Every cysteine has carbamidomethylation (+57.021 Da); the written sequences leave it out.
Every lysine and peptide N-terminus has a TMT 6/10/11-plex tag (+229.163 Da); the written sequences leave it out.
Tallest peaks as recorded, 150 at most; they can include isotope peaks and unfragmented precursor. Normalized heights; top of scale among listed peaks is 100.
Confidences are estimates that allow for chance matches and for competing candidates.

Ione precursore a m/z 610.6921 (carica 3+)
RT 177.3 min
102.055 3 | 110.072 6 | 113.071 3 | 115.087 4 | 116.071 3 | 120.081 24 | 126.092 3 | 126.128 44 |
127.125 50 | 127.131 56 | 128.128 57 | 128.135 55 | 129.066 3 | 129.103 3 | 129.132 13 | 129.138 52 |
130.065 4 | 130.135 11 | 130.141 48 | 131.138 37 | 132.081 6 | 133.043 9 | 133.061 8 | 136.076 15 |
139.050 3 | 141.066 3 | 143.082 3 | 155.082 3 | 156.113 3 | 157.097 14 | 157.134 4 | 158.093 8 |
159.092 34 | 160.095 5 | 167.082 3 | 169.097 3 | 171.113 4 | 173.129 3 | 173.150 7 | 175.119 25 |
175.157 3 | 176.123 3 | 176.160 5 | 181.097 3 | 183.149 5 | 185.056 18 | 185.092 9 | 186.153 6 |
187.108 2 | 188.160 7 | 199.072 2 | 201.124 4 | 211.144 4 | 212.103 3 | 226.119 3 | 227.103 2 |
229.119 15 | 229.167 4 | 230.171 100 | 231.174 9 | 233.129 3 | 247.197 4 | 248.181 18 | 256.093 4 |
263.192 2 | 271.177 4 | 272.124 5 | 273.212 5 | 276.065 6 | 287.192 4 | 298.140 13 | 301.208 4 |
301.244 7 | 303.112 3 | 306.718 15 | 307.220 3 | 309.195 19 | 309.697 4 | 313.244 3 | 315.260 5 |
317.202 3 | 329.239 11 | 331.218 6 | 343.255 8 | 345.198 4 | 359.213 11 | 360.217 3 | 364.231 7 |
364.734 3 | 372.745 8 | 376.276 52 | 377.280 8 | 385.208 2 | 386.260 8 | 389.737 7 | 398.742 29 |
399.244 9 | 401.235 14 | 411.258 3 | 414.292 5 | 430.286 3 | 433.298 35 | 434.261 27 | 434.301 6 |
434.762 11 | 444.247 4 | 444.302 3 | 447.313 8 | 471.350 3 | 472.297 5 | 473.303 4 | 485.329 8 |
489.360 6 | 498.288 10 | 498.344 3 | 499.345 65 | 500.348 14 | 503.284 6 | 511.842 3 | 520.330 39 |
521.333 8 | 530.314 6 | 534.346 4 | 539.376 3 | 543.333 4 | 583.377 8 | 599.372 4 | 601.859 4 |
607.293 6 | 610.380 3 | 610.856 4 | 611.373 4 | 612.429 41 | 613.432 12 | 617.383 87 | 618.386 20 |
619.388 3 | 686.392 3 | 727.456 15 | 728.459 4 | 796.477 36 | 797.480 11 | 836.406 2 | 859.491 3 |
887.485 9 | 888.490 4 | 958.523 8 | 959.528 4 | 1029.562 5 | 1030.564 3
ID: VGLLDCAAALPSGK - high, 99%
Modified residues: only the fixed ones
Molecular formula: C75[13C]8H142N18[15N]2O23S
Monoisotopic mass: 1829.0487 Da
Precursor mass error: +3.2 ppm
Share of listed intensity explained: 59%
Protein match: Uncharacterized protein (EMIHUDRAFT_103765, R1DXP3)
Protein positions: 93-106
Species: Emiliania huxleyi
Neutral mass: 1829.054 Da
Residues whose order the peaks leave open: A9-L10
Assignments:
| m/z | ion |
|---|---|
| 126.128 | reporter ion |
| 127.125 | reporter ion |
| 127.131 | reporter ion |
| 128.128 | reporter ion |
| 128.135 | reporter ion |
| 129.132 | reporter ion |
| 129.138 | reporter ion |
| 130.135 | reporter ion |
| 130.141 | reporter ion |
| 131.138 | reporter ion |
| 133.043 | immonium C(cam) |
| 230.171 | tag ion |
| 231.174 | tag ion 13C |
| 301.244 | a1 |
| 303.112 | internal-CAA |
| 309.195 | y4^2+ |
| 309.697 | y4^2+ 13C |
| 329.239 | b1 |
| 376.276 | y1 |
| 377.280 | y1 13C |
| 386.260 | b2 |
| 433.298 | y2 |
| 434.301 | y2 13C |
| 471.350 | a3 |
| 472.297 | y8^2+ |
| 499.345 | b3 |
| 500.348 | b3 13C |
| 520.330 | y3 |
| 521.333 | y3 13C |
| 599.372 | y4-18 |
| 612.429 | b4 |
| 613.432 | b4 13C |
| 617.383 | y4 |
| 618.386 | y4 13C |
| 619.388 | y4 13C2 |
| 727.456 | b5 |
| 728.459 | b5 13C |
| 859.491 | a6 |
| 887.485 | b6 |
| 888.490 | b6 13C |
| 958.523 | b7 |
| 959.528 | b7 13C |
| 1029.562 | b8 |
| 1030.564 | b8 13C |

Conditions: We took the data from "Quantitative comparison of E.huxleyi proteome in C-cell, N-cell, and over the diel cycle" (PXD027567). The material is from Emiliania huxleyi. Proteolysis: trypsin. Note that the data were acquired on Q Exactive HF with HCD fragmentation.